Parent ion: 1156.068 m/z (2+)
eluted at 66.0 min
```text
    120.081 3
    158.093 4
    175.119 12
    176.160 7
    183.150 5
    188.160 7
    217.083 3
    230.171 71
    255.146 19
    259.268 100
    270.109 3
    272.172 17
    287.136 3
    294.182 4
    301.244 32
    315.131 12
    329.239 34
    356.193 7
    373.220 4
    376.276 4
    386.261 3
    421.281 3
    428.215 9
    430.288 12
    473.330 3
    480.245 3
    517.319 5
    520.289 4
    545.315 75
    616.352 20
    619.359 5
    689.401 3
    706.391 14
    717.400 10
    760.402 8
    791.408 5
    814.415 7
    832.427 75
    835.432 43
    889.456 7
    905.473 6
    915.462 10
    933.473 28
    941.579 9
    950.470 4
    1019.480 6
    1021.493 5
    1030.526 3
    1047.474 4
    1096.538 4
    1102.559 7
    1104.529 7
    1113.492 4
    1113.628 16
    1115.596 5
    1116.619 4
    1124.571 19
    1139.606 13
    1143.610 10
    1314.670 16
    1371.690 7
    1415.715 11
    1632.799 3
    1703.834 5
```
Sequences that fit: {"[TMT6plex]-VTDATDTPIM[Oxidation]ADESVFTPR": "99%"}
Mods: a TMT 6/10/11-plex tag on the N-terminus and oxidation on M10; Formula: C96[13C]4H160N23[15N]O36S; Calculated monoisotopic mass: 2310.1252 Da; Share of listed intensity explained: 65%; Source protein: L-Ala-D/L-Glu epimerase (ykfB, O34508); Protein positions: 233-251; Observed mass: 2310.121 Da
What each peak is: 832.427 is b6 | 545.315 is b3 | 230.171 is cleaved tag | 835.432 is y7 | 329.239 is b1 | 301.244 is a1 | 933.473 is b7 | 616.352 is b4 | 255.146 is y2-NH3 | 272.172 is y2 | 1314.670 is y12-CH4SO | 706.391 is y6 | 430.288 is b2 | 175.119 is y1 | 1415.715 is y13-CH4SO | 1143.610 is b9 | 717.400 is b5 | 915.462 is b7-H2O | 1104.529 is y10-CH4SO | 814.415 is b6-H2O | 356.193 is y3-NH3 | 517.319 is a3 | 619.359 is y5 | 1021.493 is y9 | 520.289 is y4 | 158.093 is y1-NH3 | 373.220 is y3 | 217.083 is int. TD | 689.401 is a5 | 1030.526 is b8 | 120.081 is imm(F)

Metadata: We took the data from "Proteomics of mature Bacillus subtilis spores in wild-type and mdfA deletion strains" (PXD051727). Sample origin: Bacillus subtilis PY79. Experimental condition: strain: PY79; material: mature spores; extract: high pH reversed-phase peptide fraction; fraction: 1. Peptides were produced with trypsin as the protease. Analysis was carried out on Orbitrap Fusion.